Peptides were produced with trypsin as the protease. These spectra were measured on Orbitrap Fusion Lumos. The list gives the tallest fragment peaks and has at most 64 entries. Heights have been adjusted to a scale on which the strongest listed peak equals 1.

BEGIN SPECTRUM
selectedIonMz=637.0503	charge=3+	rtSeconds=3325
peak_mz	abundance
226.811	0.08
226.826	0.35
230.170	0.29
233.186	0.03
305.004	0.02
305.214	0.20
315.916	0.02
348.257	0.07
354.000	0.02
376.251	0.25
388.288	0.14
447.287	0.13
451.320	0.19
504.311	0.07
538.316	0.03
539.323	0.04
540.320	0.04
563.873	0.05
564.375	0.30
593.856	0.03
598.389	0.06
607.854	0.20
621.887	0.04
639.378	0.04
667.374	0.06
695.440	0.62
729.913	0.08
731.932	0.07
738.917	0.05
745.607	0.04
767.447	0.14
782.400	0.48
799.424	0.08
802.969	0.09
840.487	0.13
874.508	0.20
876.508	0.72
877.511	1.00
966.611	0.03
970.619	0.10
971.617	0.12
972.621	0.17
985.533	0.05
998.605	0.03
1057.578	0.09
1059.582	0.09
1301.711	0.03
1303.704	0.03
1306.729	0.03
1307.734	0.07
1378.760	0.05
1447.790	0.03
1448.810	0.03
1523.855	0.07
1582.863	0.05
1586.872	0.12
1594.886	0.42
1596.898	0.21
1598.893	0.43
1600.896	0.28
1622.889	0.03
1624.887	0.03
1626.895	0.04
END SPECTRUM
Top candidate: [TMTpro]-AAGYDK[TMTpro]PFK[TMTpro]
Est. probability: 0.99
PTMs: a TMTpro tag on the N-terminus, a TMTpro tag on K6 and a TMTpro tag on K9; Mass error: +0.0 ppm; Share of listed intensity explained: 33%; Cleavages seen: 8 of 8; Observed mass: 1908.129 Da; Residues whose order the peaks leave open: none
Assignments: cleaved tag at 305.21 | a1 at 348.26 | b1 at 376.25 | b2 at 447.29 | y1 at 451.32 | b3 at 504.31 | y4++ at 564.38 | y2 at 598.39 | b6++ at 607.85 | y5++ at 621.89 | a4 at 639.38 | b4 at 667.37 | y3 at 695.44 | b8++ at 729.91 | y7++ at 731.93 | y8++ at 767.45 | b5 at 782.40